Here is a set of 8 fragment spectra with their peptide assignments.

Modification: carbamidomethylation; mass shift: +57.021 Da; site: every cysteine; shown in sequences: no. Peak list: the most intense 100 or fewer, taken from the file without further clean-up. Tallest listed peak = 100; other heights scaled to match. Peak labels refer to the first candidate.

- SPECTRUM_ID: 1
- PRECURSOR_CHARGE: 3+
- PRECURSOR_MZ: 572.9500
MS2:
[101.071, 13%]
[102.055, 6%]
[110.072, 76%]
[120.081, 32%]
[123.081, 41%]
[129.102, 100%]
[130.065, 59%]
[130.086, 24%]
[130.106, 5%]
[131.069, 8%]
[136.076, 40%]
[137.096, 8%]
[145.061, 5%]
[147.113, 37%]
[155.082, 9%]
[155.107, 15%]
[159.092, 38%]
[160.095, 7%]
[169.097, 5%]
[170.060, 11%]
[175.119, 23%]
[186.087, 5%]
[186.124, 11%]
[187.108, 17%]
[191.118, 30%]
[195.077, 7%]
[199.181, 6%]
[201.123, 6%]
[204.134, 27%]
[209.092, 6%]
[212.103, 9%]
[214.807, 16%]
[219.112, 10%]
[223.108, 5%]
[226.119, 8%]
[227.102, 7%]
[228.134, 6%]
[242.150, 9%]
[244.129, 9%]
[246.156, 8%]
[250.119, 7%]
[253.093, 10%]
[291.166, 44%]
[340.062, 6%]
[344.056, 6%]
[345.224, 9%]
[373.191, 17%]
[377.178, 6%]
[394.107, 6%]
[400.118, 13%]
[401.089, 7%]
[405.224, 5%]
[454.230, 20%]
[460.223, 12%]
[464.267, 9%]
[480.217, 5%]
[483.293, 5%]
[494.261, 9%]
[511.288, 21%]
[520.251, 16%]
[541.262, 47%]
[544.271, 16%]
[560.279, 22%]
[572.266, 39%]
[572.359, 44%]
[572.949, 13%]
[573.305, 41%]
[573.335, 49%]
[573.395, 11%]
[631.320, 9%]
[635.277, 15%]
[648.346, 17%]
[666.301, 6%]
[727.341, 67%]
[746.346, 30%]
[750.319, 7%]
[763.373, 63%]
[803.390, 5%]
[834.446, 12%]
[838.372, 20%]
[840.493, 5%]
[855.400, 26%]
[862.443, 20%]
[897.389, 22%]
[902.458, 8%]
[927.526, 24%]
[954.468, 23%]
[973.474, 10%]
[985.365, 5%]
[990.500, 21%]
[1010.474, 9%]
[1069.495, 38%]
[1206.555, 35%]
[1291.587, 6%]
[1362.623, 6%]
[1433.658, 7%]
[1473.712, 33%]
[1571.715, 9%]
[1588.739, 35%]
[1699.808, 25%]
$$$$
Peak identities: 101.071 is imm(Q); 110.072 is imm(H); 129.102 is y1-H2O; 130.086 is y1-NH3; 130.106 is y1-H2O isotope; 136.076 is imm(Y); 145.061 is internal SG; 147.113 is y1; 155.082 is internal GP; 159.092 is imm(W); 160.095 is imm(W) isotope; 186.124 is y2-H2O; 187.108 is y2-NH3; 204.134 is y2; 226.119 is b2-H2O; 227.102 is b2-NH3; 228.134 is internal VQ; 244.129 is b2; 253.093 is internal HD; 291.166 is y3; 405.224 is internal GPIH; 454.230 is y4; 480.217 is internal HDVQ; 483.293 is a5; 494.261 is b5-NH3; 511.288 is b5; 541.262 is y5; 572.949 is precursor 3+; 631.320 is b6-NH3; 648.346 is b6; 727.341 is y6; 746.346 is b7-NH3; 763.373 is b7; 834.446 is a8; 838.372 is y7-NH3; 855.400 is y7; 862.443 is b8; 954.468 is y8; 973.474 is b9-NH3; 990.500 is b9; 1069.495 is y9; 1206.555 is y10; 1473.712 is y13; 1571.715 is y14-NH3; 1588.739 is y14
Candidates:
- KDGPIHDVQWSYSGK: 99%
PTMs: none
Error: +0.8 ppm
Matched intensity: 57%
Backbone bonds with an ion: 12 of 14
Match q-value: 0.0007
Residues the ladder does not order: G3-I5

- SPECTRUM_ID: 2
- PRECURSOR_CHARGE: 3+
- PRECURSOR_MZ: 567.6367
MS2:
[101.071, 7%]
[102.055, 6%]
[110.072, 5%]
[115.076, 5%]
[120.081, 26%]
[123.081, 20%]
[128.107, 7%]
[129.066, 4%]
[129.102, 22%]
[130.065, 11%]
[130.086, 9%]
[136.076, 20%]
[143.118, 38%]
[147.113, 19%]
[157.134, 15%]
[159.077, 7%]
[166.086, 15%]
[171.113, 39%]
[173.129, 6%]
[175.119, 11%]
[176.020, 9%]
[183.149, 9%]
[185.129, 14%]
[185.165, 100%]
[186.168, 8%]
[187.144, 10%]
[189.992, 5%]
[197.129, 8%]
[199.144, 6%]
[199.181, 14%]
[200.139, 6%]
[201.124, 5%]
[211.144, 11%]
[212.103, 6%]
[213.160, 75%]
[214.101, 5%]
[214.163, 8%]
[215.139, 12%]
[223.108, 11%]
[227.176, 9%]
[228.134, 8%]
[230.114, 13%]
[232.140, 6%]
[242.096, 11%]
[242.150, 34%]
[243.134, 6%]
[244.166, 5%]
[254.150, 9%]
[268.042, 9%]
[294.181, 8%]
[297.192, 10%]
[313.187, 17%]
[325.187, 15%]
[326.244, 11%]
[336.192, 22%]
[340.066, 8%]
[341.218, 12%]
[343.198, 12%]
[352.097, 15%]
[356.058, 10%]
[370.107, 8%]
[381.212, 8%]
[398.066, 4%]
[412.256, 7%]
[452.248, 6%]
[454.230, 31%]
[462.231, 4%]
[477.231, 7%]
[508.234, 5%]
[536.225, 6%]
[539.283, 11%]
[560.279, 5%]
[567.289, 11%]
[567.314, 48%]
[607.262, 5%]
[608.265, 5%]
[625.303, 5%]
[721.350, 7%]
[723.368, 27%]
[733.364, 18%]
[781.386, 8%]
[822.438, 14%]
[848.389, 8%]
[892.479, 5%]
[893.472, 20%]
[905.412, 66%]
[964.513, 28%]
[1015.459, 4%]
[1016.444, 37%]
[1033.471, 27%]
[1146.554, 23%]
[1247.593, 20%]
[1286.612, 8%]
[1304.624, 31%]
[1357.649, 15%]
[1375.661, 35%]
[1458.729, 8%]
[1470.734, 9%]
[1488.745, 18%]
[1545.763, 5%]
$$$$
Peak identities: 101.071 is imm(Q); 110.072 is imm(H); 120.081 is imm(F); 129.066 is internal AG; 129.102 is y1-H2O; 130.086 is y1-NH3; 147.113 is y1; 157.134 is internal IA-CO; 159.077 is internal GT; 185.129 is internal IA; 185.165 is a2; 186.168 is a2 isotope; 187.144 is internal TL-CO; 197.129 is internal TL-H2O; 199.181 is internal LI-CO; 212.103 is internal AGT-H2O; 213.160 is b2; 214.163 is b2 isotope; 215.139 is internal TL; 227.176 is internal LI; 230.114 is internal AGT; 242.150 is internal LQ; 294.181 is y2; 325.187 is internal TLQ-H2O; 326.244 is b3; 343.198 is internal TLQ; 381.212 is y3; 452.248 is y4; 508.234 is y10-H2O 2+; 539.283 is y5; 733.364 is y7; 848.389 is y8; 905.412 is y9; 1015.459 is y10-H2O; 1016.444 is y10-NH3; 1033.471 is y10; 1146.554 is y11; 1247.593 is y12; 1286.612 is y13-H2O; 1304.624 is y13; 1357.649 is y14-H2O; 1375.661 is y14; 1470.734 is y15-H2O; 1488.745 is y15
Candidates:
- VLIAGTLQGDGHSASFK: 99%
PTMs: none
Error: -0.6 ppm
Matched intensity: 56%
Backbone bonds with an ion: 14 of 16
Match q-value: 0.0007
Residues the ladder does not order: V1-L2, G11-H12

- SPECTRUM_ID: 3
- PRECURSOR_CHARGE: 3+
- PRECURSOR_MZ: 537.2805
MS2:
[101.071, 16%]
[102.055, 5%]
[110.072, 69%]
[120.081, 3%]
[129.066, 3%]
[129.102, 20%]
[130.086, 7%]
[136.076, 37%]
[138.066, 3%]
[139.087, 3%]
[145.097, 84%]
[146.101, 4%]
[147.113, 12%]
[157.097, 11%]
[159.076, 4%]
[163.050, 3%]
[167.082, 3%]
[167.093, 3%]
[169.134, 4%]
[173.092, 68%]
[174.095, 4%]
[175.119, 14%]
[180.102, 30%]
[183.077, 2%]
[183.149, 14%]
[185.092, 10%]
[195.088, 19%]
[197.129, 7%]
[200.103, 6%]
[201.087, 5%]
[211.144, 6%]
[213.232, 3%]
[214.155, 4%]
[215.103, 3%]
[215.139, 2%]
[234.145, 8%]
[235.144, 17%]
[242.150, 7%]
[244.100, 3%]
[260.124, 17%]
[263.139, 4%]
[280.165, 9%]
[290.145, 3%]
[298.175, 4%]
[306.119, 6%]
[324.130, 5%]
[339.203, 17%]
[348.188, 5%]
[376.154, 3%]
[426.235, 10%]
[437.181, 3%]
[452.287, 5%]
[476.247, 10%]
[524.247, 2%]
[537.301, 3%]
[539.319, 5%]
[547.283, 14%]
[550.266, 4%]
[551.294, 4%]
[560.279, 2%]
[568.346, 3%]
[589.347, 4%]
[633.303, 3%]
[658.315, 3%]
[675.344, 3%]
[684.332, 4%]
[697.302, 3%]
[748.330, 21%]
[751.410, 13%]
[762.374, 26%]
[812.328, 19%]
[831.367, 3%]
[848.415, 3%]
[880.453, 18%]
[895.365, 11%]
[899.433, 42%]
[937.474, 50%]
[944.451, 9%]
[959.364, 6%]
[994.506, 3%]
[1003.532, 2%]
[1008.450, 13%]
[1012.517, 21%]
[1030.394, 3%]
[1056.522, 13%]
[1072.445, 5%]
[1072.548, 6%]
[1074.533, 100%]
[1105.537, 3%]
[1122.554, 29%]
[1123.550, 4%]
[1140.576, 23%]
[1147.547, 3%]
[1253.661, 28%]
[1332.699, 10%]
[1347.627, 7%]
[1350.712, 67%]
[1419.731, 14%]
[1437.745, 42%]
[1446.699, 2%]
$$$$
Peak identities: 101.071 is imm(Q); 110.072 is imm(H); 129.066 is internal AG; 129.102 is y1-H2O; 130.086 is y1-NH3; 145.097 is a2; 146.101 is a2 isotope; 147.113 is y1; 157.097 is internal SP-CO; 159.076 is internal AS; 167.082 is internal SP-H2O; 173.092 is b2; 174.095 is b2 isotope; 183.149 is internal PI-CO; 185.092 is internal SP; 200.103 is internal QA; 211.144 is internal PI; 214.155 is internal IQ-CO; 234.145 is y2; 242.150 is internal IQ; 260.124 is b3; 280.165 is internal SPI-H2O; 298.175 is internal SPI; 339.203 is internal PIQ; 348.188 is y3; 426.235 is internal SPIQ; 452.287 is internal PIQI; 476.247 is y5; 547.283 is y6; 589.347 is internal PIQIH; 658.315 is y7-NH3; 675.344 is y7; 762.374 is y8; 899.433 is y9; 994.506 is y10-H2O; 1012.517 is y10; 1140.576 is y11; 1253.661 is y12; 1332.699 is y13-H2O; 1350.712 is y13; 1419.731 is y14-H2O; 1437.745 is y14; 1446.699 is b15-NH3
Candidates:
- TASPIQIHSQAGANSK: 99%
PTMs: none
Error: -1.4 ppm
Matched intensity: 57%
Backbone bonds with an ion: 13 of 15
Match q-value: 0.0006
Residues the ladder does not order: T1-A2, G12-A13

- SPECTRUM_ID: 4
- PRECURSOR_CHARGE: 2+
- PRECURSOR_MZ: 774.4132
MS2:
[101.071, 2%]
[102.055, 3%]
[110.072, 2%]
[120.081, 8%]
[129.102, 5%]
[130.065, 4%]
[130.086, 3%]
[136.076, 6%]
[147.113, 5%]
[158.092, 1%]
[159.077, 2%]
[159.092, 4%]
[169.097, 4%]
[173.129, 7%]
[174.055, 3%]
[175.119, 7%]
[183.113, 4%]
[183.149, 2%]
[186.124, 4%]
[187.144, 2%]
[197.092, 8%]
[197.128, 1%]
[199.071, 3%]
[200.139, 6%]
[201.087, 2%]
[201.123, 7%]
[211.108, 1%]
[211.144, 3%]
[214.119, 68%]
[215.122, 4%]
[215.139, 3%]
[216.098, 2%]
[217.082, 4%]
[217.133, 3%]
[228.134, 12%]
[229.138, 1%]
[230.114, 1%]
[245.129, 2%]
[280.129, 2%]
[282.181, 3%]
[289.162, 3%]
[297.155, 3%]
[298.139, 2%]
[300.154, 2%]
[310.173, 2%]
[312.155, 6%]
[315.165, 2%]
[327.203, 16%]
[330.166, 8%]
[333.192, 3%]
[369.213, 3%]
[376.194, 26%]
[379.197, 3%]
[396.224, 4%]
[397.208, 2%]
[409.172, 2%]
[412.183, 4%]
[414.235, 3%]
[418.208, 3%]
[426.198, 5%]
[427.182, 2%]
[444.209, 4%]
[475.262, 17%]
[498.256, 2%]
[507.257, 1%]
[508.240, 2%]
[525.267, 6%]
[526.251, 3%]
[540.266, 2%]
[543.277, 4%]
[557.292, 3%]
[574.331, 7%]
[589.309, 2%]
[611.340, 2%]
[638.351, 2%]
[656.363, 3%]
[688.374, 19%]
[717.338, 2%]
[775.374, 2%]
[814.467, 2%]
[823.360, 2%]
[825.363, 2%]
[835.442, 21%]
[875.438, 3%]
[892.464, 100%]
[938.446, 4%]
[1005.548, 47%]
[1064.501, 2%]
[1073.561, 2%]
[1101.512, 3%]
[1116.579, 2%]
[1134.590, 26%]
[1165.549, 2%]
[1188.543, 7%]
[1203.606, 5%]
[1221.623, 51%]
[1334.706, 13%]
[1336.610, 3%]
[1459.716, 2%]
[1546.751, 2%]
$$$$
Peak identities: 102.055 is imm(E); 120.081 is imm(F); 158.092 is y1-NH3; 173.129 is internal LS-CO; 175.119 is y1; 183.113 is internal LS-H2O; 186.124 is a2; 197.092 is b2-NH3; 199.071 is internal SE-H2O; 200.139 is internal NL-CO; 201.123 is internal LS; 214.119 is b2; 215.122 is b2 isotope; 217.082 is internal SE; 228.134 is internal NL; 229.138 is internal NL isotope; 289.162 is y2; 297.155 is internal NLS-H2O; 300.154 is internal ELG; 310.173 is b3-NH3; 312.155 is internal LSE-H2O; 315.165 is internal NLS; 327.203 is b3; 330.166 is internal LSE; 376.194 is y3; 396.224 is b4-H2O; 397.208 is b4-NH3; 414.235 is b4; 418.208 is internal GFNV; 444.209 is internal NLSE; 475.262 is y4; 525.267 is b5-H2O; 526.251 is b5-NH3; 543.277 is b5; 574.331 is y5; 638.351 is b6-H2O; 656.363 is b6; 688.374 is y6; 835.442 is y7; 875.438 is y8-NH3; 892.464 is y8; 1005.548 is y9; 1073.561 is b10; 1116.579 is y10-H2O; 1134.590 is y10; 1203.606 is y11-H2O; 1221.623 is y11; 1334.706 is y12
Candidates:
- VNLSELGFNVVSNR: 99%
PTMs: none
Error: +1.0 ppm
Matched intensity: 80%
Backbone bonds with an ion: 12 of 13
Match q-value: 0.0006
Residues the ladder does not order: V1-N2

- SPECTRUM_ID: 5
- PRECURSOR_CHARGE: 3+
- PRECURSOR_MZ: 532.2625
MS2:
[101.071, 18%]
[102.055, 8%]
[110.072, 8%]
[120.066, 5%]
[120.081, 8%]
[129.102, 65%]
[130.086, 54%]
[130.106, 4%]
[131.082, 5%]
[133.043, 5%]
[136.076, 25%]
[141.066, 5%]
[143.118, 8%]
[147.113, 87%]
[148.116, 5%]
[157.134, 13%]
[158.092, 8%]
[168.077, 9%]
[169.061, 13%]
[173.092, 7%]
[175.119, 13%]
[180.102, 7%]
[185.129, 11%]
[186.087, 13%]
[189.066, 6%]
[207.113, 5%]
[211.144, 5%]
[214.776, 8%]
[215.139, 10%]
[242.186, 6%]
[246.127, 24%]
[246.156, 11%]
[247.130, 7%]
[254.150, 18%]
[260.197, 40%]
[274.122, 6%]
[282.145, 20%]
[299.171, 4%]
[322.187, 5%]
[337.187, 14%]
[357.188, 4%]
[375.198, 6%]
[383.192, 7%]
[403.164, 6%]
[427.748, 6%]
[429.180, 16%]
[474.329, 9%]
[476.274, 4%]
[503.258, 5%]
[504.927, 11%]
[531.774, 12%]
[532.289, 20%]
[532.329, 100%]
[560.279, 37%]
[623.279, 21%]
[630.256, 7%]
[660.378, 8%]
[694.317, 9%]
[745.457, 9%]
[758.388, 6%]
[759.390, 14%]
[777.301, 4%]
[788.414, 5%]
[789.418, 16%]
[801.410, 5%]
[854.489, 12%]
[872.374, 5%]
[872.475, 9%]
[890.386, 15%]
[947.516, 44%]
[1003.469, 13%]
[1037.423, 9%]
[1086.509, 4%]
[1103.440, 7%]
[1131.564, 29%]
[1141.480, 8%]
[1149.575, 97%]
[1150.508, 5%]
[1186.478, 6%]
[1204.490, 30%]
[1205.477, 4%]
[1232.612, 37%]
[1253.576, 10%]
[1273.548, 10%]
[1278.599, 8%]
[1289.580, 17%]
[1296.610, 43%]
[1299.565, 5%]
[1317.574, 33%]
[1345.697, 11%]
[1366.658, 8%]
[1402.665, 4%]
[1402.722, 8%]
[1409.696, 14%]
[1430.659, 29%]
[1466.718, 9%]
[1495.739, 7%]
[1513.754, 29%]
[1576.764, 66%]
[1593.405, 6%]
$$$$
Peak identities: 101.071 is a1; 129.102 is y1-H2O; 130.086 is y1-NH3; 130.106 is y1-H2O isotope; 147.113 is y1; 148.116 is y1 isotope; 158.092 is a2; 168.077 is b2-H2O; 169.061 is b2-NH3; 186.087 is b2; 215.139 is internal TI; 242.186 is y2-H2O; 260.197 is y2; 282.145 is b3-NH3; 299.171 is b3; 429.180 is b4-NH3; 474.329 is y4; 630.256 is b6-H2O; 745.457 is y6; 947.516 is y8; 1103.440 is b10-H2O; 1131.564 is y10-H2O; 1149.575 is y10; 1204.490 is b11-H2O; 1205.477 is b11-NH3; 1232.612 is y11-CH4SO; 1278.599 is y11-H2O; 1296.610 is y11; 1317.574 is b12-H2O; 1345.697 is y12-CH4SO; 1402.722 is y13-CH4SO; 1409.696 is y12; 1430.659 is b13-H2O; 1466.718 is y13
Candidates:
- QGLM(+15.99)SDSDRDTILK: 99%
PTMs: oxidation on M4
Error: -0.7 ppm
Matched intensity: 50%
Backbone bonds with an ion: 9 of 13
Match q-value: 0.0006
Residues the ladder does not order: S5-D6, S7-D8, R9-D10, T11-I12

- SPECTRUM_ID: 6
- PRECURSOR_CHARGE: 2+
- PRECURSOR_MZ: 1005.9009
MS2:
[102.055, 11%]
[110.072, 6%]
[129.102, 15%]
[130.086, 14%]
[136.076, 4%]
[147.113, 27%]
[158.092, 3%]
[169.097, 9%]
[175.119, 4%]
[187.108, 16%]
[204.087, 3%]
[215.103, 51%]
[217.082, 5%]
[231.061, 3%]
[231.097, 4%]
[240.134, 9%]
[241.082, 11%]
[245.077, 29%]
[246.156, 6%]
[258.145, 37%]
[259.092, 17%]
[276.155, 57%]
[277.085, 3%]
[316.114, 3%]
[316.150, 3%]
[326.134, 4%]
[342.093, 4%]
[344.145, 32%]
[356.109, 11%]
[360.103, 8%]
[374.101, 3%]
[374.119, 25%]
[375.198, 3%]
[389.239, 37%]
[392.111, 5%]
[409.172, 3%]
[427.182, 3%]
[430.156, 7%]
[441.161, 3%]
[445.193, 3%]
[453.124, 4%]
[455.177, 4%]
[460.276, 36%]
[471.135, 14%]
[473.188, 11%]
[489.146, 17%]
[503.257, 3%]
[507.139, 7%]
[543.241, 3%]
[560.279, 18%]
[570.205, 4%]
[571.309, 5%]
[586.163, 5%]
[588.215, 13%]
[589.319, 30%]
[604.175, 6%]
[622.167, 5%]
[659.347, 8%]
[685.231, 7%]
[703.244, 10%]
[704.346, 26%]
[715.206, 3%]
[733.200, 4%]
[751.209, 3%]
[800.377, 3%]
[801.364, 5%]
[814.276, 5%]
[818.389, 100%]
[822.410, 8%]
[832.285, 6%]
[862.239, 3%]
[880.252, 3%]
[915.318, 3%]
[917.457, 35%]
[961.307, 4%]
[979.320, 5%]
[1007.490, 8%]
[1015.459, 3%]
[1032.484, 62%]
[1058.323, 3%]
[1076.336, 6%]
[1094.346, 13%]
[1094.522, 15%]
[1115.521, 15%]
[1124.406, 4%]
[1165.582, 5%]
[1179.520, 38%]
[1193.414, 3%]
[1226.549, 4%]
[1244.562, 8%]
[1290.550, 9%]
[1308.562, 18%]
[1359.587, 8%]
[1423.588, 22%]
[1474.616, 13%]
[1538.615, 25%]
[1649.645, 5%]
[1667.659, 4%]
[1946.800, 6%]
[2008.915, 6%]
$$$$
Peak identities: 102.055 is imm(E); 129.102 is y1-H2O; 130.086 is y1-NH3; 147.113 is y1; 187.108 is a2; 215.103 is b2; 217.082 is internal DE-CO; 231.061 is internal DD; 231.097 is internal EE-CO; 241.082 is internal EE-H2O; 245.077 is internal DE; 258.145 is y2-H2O; 259.092 is internal EE; 276.155 is y2; 277.085 is internal EM(+15.99); 316.114 is internal DEA; 316.150 is a3; 326.134 is b3-H2O; 342.093 is internal EDD-H2O; 344.145 is b3; 356.109 is internal DEE-H2O; 360.103 is internal EDD; 374.101 is internal DEM(+15.99)-H2O; 374.119 is internal DEE; 389.239 is y3; 392.111 is internal DEM(+15.99); 430.156 is internal NDEA; 445.193 is a4; 455.177 is b4-H2O; 460.276 is y4; 473.188 is b4; 489.146 is internal DEED; 507.139 is internal DDEM(+15.99); 570.205 is b5-H2O; 571.309 is y5-H2O; 588.215 is b5; 589.319 is y5; 685.231 is b6-H2O; 703.244 is b6; 704.346 is y6; 800.377 is y7-H2O; 801.364 is y7-NH3; 814.276 is b7-H2O; 818.389 is y7; 832.285 is b7; 915.318 is b8-CH4SO; 917.457 is y8; 961.307 is b8-H2O; 979.320 is b8; 1015.459 is y9-NH3; 1032.484 is y9; 1076.336 is b9-H2O; 1094.346 is b9; 1115.521 is y10-CH4SO; 1179.520 is y10; 1193.414 is b10; 1244.562 is y11-CH4SO; 1290.550 is y11-H2O; 1308.562 is y11; 1359.587 is y12-CH4SO; 1423.588 is y12; 1474.616 is y13-CH4SO; 1538.615 is y13; 1649.645 is y14-H2O; 1667.659 is y14
Candidates:
- VDEEDDEM(+15.99)DVNDEAIEK: 99%
PTMs: oxidation on M8
Error: -1.1 ppm
Matched intensity: 84%
Backbone bonds with an ion: 15 of 16
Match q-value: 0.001
Residues the ladder does not order: V1-D2

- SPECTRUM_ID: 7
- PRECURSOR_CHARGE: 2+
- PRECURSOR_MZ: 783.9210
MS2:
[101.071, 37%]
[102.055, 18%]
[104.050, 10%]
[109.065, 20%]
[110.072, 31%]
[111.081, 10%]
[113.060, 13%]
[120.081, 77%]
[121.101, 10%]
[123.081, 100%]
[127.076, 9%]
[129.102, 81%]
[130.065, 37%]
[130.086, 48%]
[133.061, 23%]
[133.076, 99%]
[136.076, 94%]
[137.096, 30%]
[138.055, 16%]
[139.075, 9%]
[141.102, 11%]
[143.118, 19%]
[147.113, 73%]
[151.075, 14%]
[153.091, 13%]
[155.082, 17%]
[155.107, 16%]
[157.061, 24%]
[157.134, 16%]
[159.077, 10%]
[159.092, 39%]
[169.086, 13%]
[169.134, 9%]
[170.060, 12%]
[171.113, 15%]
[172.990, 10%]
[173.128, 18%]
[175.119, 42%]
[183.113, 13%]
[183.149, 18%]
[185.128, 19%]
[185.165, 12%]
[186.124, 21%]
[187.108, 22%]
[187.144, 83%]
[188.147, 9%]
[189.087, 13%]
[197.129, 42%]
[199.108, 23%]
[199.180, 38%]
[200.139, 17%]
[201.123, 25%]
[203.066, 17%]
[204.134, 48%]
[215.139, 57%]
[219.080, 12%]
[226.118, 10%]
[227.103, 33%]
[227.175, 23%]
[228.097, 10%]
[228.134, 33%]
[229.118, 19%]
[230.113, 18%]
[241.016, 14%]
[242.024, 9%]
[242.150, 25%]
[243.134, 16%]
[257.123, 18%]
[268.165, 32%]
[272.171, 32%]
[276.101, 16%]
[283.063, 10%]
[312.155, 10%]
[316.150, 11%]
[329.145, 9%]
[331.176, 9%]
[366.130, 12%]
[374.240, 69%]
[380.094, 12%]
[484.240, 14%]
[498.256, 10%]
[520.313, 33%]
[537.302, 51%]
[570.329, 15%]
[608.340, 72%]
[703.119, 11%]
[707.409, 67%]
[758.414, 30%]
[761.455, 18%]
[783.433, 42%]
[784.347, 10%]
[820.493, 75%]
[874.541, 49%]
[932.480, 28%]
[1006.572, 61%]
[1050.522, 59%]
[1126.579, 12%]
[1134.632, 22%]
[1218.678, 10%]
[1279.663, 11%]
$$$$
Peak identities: 101.071 is imm(Q); 129.102 is y1-H2O; 130.086 is y1-NH3; 136.076 is imm(Y); 147.113 is y1; 159.092 is imm(W); 186.124 is y2-H2O; 187.108 is y2-NH3; 187.144 is a2; 188.147 is a2 isotope; 197.129 is b2-H2O; 204.134 is y2; 215.139 is b2; 228.134 is internal GLG; 268.165 is b3-H2O; 374.240 is y4; 537.302 is y5; 608.340 is y6; 707.409 is y7; 820.493 is y8; 1006.572 is y9; 1134.632 is y10
Candidates:
- LTAM(+15.99)QWLVAYGLGK: 99%
PTMs: oxidation on M4
Error: -0.1 ppm
Matched intensity: 41%
Backbone bonds with an ion: 10 of 13
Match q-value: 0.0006
Residues the ladder does not order: L1-T2, A3-M4, G11-L12

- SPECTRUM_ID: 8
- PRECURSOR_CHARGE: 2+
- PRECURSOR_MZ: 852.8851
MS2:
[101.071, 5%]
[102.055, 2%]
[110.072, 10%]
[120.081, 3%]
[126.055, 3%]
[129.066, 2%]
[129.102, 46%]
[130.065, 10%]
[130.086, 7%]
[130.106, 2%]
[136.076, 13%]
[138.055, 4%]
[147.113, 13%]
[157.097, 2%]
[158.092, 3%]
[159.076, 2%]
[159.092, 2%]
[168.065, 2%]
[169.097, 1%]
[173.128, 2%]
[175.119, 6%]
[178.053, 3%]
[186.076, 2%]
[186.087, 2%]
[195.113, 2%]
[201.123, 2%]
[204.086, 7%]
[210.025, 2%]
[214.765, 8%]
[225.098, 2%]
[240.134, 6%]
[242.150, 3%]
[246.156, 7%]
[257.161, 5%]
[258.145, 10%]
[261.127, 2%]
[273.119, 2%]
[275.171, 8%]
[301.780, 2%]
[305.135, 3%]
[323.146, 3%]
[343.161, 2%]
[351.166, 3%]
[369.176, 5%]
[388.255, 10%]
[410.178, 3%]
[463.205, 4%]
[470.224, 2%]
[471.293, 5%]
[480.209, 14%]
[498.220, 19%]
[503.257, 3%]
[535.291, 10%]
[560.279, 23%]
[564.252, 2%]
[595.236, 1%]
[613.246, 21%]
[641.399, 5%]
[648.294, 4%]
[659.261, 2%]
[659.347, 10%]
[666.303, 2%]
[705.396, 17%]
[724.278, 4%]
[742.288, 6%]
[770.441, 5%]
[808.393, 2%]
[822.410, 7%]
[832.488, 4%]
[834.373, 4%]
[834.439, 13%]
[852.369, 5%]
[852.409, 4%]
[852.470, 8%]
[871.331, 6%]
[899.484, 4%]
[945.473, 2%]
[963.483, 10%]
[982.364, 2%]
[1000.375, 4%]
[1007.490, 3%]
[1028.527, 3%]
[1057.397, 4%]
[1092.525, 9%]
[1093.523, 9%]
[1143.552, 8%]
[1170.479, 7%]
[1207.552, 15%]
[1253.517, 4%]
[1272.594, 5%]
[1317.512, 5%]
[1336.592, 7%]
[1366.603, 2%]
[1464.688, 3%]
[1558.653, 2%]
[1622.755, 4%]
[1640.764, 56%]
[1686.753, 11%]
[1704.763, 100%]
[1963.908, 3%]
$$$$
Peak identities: 101.071 is imm(Q); 102.055 is imm(E); 129.102 is y1-H2O; 130.086 is y1-NH3; 130.106 is y1-H2O isotope; 147.113 is y1; 257.161 is y2-H2O; 258.145 is y2-NH3; 275.171 is y2; 351.166 is b3-H2O; 369.176 is b3; 388.255 is y3; 470.224 is a4; 471.293 is y4-CH4SO; 480.209 is b4-H2O; 498.220 is b4; 535.291 is y4; 595.236 is b5-H2O; 613.246 is b5; 641.399 is y6-CH4SO; 659.261 is b11 2+; 705.396 is y6; 724.278 is b6-H2O; 742.288 is b6; 770.441 is y7-CH4SO; 834.439 is y7; 871.331 is b7; 899.484 is y8-CH4SO; 945.473 is y8-H2O; 963.483 is y8; 982.364 is b8-H2O; 1000.375 is b8; 1028.527 is y9-CH4SO; 1057.397 is b9; 1092.525 is y9; 1093.523 is y9 isotope; 1143.552 is y10-CH4SO; 1170.479 is b10; 1207.552 is y10; 1253.517 is b11-CH4SO; 1272.594 is y11-CH4SO; 1317.512 is b11; 1336.592 is y11; 1366.603 is b12-CH4SO; 1464.688 is y12; 1558.653 is b13; 1704.763 is precursor
Candidates:
- (-17.03)-QEKEDEEEGLM(+15.99)LQK: 99%
PTMs: cyclisation to pyroglutamate on the N-terminus and oxidation on M11
Error: -0.2 ppm
Matched intensity: 61%
Backbone bonds with an ion: 12 of 13
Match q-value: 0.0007
Residues the ladder does not order: Q1-E2

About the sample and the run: The biological material was derived from Nicotiana benthamiana. Proteolysis: trypsin. Fragments with a clear isotope pattern were recalculated as singly charged ions.